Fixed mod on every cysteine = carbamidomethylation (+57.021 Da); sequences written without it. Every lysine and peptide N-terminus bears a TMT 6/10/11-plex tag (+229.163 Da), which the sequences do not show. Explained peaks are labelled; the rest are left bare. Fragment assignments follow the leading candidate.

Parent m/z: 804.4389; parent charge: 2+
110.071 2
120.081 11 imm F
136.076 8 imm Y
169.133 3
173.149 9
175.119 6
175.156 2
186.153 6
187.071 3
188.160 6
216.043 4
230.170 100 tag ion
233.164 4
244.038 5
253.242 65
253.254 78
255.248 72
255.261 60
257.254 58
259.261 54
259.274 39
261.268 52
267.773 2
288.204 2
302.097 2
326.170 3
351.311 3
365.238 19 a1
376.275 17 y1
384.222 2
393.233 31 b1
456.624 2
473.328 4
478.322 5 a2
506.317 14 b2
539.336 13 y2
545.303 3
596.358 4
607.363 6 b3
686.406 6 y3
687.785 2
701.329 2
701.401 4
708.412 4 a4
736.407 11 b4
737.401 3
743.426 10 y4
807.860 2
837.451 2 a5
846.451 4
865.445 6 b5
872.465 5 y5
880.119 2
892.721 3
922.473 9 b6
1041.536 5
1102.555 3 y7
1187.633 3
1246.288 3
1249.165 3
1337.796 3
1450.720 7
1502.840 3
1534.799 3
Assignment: YLTEEGFYK
Confidence in the match: firm
Other contenders: n/a
Theoretical neutral mass: 1606.8649 Da; Precursor mass error: -1.0 ppm; Explained intensity: 32%; Bond coverage: 8 of 8; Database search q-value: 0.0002; Measured neutral mass: 1606.863 Da; Stretches of unproven order: none

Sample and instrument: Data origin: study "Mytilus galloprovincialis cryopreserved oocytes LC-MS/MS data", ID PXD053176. The sample comes from Mytilus galloprovincialis. Conditions of this sample: material: oocytes; multiplexed conditions: seawater control, DMSO 1.5 M, ethylene glycol 1.5 M, each cryoprotectant with flash freezing or monitored slow freezing; fraction: 3. Digest: trypsin. Instrument used: LTQ Orbitrap Elite.